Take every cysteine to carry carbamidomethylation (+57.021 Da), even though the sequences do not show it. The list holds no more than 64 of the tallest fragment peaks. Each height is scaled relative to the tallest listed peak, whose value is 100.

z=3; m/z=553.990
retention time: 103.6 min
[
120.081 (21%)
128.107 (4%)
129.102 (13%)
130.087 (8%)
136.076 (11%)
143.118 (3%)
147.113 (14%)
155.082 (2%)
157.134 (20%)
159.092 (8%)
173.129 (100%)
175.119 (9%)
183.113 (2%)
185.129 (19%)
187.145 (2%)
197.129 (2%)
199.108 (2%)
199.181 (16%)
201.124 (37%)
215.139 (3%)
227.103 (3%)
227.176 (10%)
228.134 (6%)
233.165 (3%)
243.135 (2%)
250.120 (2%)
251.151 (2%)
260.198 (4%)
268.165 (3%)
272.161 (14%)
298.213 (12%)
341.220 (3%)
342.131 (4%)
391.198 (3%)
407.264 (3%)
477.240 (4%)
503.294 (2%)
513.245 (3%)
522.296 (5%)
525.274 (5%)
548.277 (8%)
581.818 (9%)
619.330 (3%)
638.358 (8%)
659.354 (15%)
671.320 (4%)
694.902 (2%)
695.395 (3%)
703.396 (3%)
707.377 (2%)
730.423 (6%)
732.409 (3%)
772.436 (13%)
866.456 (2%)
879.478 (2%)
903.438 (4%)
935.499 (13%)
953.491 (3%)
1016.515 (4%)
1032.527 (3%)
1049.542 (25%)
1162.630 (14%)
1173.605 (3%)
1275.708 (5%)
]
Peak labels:
m/z 173.129: a2
m/z 201.124: b2
m/z 1049.542: y8
m/z 120.081: F immonium
m/z 157.134: int(LA-CO)
m/z 185.129: int(LA)
m/z 199.181: int(LL-CO)
m/z 659.354: y5
m/z 147.113: y1
m/z 1162.630: y9
m/z 272.161: b3
m/z 129.102: y1-H2O
m/z 935.499: y7
m/z 772.436: y6
m/z 298.213: int(LAL)
m/z 136.076: Y immonium
m/z 227.176: int(LL)
m/z 581.818: y9(2+)
m/z 130.087: y1-NH3
m/z 638.358: y10(2+)
m/z 730.423: y12(2+)
m/z 228.134: int(LN)
m/z 1275.708: y10
m/z 522.296: y4
m/z 525.274: y8(2+)
m/z 260.198: y2
m/z 1032.527: y8-NH3
m/z 407.264: y3
m/z 391.198: int(LNY)
m/z 513.245: int(LHDF)
m/z 341.220: int(LLN)
m/z 694.902: y11(2+)
m/z 251.151: int(LH)
m/z 183.113: b2-H2O
Assignment: SLALLLNYLHDFLK (0.99)
PTMs: none
Chemical formula: C80H126N18O20
Intensity explained: 81%
Backbone bonds with an ion: 12 of 13
Protein match: Mortality factor 4-like protein 1 (MORF4L1, Q9UBU8)
Organism: Homo sapiens
Neutral mass: 1658.948 Da

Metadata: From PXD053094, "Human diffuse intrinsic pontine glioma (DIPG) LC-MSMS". The biological source of the sample is Homo sapiens. Recorded for this sample: material: anti-Flag immunoprecipitate from whole-cell lysate; extract: Flag affinity pull-down, SDS-PAGE gel bands. Digestion enzyme: trypsin. MS/MS on Q Exactive HF, fragmentation by HCD.